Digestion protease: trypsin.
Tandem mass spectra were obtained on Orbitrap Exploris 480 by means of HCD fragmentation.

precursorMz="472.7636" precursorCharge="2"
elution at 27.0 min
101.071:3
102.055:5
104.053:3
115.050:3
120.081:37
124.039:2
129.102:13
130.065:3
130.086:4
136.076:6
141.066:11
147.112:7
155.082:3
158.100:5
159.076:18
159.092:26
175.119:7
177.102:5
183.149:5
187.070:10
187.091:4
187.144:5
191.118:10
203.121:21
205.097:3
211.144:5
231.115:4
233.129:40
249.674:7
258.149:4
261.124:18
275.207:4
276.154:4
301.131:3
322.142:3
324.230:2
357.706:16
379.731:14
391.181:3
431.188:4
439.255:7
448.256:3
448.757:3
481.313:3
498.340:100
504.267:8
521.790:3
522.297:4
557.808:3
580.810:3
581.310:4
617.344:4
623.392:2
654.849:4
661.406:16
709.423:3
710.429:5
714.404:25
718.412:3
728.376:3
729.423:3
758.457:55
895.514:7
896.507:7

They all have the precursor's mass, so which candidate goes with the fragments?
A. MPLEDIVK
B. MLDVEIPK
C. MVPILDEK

MVPILDEK, labeled C. Count the b and y ions that match: 1 for A, 1 for B and 8 for C.

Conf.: 90%
Fragment annotation:
mz,ion
102.055,Imm-E
104.053,Imm-M
129.102,y1-H2O
130.086,y1-NH3
147.112,y1
203.121,a2
231.115,b2
258.149,y2-H2O
276.154,y2
357.706,y6++
391.181,y3
504.267,y4
617.344,y5
714.404,y6